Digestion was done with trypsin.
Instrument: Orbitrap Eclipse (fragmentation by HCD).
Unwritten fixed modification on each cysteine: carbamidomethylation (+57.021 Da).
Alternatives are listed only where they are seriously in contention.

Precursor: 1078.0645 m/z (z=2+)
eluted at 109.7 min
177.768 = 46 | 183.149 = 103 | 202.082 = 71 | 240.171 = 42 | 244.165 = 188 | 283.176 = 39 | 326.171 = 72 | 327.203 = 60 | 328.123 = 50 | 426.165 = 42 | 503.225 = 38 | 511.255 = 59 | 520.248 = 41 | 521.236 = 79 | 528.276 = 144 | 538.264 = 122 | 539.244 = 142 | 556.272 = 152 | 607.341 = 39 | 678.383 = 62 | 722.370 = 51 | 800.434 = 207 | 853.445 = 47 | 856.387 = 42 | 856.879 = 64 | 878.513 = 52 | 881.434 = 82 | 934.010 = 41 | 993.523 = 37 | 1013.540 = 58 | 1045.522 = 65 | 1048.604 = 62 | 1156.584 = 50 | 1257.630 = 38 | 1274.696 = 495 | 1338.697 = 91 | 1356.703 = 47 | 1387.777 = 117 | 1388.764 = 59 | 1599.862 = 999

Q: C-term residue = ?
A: Lysine, written K.

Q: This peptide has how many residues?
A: Number of residues: 21.

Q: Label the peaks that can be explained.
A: y2 = 244.165, y5 = 607.341, y6 = 678.383, y10 = 1048.604, y12 = 1274.696, y13 = 1387.777, y15 = 1599.862, y15++ = 800.434, y18++ = 934.010, b2 = 202.082, b6 = 556.272, b9 = 881.434, b4-H2O = 328.123, b5-NH3 = 426.165, b6-H2O = 538.264, b6-NH3 = 539.244, a6 = 528.276, a9 = 853.445, int IPD = 326.171

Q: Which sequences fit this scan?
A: NSSGPIPDLPEGITVAYTVPK
Certainty: 99%

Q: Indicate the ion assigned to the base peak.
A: m/z 1599.862 is y15: the last 15 residues (PDLPEGITVAYTVPK), charge 1+.

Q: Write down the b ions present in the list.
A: b2, b6 and b9.

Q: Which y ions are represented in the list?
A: y2, y5, y6, y10, y12, y13, y15 and y18.